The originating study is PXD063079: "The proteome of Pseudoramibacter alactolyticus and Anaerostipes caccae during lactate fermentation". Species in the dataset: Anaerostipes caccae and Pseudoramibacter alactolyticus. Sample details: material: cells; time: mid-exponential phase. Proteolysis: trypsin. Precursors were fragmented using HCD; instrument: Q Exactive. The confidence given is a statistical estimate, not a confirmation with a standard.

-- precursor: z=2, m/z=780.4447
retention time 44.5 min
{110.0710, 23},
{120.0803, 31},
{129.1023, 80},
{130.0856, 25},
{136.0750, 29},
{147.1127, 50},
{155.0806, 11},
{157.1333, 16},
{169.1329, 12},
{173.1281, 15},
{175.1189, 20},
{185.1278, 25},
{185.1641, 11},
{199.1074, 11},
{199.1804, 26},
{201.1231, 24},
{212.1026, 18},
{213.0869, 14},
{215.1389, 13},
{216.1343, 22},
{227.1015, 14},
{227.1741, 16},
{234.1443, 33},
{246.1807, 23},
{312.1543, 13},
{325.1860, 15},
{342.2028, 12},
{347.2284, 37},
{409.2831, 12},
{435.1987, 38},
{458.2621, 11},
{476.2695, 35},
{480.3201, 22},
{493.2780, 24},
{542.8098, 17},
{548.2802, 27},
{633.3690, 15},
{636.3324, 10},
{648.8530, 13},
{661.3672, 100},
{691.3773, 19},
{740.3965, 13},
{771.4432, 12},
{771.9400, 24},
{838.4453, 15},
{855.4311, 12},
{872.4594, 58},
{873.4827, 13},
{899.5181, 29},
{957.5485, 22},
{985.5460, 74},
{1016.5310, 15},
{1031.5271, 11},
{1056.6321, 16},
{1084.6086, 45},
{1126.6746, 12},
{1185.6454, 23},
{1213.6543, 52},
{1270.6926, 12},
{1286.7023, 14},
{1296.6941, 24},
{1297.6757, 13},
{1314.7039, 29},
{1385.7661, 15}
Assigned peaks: 147.1127 = y1 | 246.1807 = y2 | 347.2284 = y3 | 476.2695 = y4 | 899.5181 = y8 | 435.1987 = b3 | 548.2802 = b4 | 661.3672 = b5 | 872.4594 = b7 | 985.5460 = b8 | 493.2780 = b8²⁺ | 1084.6086 = b9 | 542.8098 = b9²⁺ | 1213.6543 = b10 | 1314.7039 = b11 | 129.1023 = y1-H2O | 130.0856 = y1-NH3 | 458.2621 = y4-H2O | 1385.7661 = y12-H2O | 855.4311 = b7-NH3 | 1296.6941 = b11-H2O | 1297.6757 = b11-NH3 | 648.8530 = b11-H2O²⁺ | 633.3690 = a5 | 957.5485 = a8 | 1286.7023 = a11 | 771.4432 = precursor-H2O²⁺ | 173.1281 = internal TV-CO | 199.1804 = internal LI-CO | 201.1231 = internal TV | 212.1026 = internal PN | 227.1741 = internal LI | 325.1860 = internal IPN | 342.2028 = internal DLI | 136.0750 = Y immonium
Best hit: RYDLIPNLVETVK
Probability correct: 0.99
PTMs: none; Molecular formula: C71H118N18O21; Theoretical neutral mass: 1558.8719 Da; Error: +1.9 ppm; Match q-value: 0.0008; Protein: LemA family protein (HMP0721_0294, E6ME61); Species: Pseudoramibacter alactolyticus; Precursor neutral mass: 1558.875 Da; Order taken from the database: R1-D3, P6-N7